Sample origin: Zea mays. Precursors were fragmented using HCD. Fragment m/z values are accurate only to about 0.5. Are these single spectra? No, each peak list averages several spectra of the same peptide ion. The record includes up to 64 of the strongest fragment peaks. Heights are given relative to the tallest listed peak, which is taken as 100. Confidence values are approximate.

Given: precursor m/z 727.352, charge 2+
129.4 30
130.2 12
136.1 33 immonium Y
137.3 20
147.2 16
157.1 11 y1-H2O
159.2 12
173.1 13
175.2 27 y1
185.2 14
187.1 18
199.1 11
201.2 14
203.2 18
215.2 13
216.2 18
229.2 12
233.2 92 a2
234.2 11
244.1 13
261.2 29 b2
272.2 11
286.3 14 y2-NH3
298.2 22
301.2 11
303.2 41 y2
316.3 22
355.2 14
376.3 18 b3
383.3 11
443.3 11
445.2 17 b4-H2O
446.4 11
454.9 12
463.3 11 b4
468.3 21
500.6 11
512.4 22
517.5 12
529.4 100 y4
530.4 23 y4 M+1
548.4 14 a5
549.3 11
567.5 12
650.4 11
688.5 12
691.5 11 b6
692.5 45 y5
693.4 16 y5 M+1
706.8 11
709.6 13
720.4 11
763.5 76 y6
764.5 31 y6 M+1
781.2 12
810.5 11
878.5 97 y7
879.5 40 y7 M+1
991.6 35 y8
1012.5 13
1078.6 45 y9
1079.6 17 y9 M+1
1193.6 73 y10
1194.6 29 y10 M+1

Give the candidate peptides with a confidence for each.
FLDSLDAYPEQR
Reliability: confident
Competing matches: -

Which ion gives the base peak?
The peak at m/z 529.4 comes from y4, that is, the last 4 residues (PEQR), charge 1+.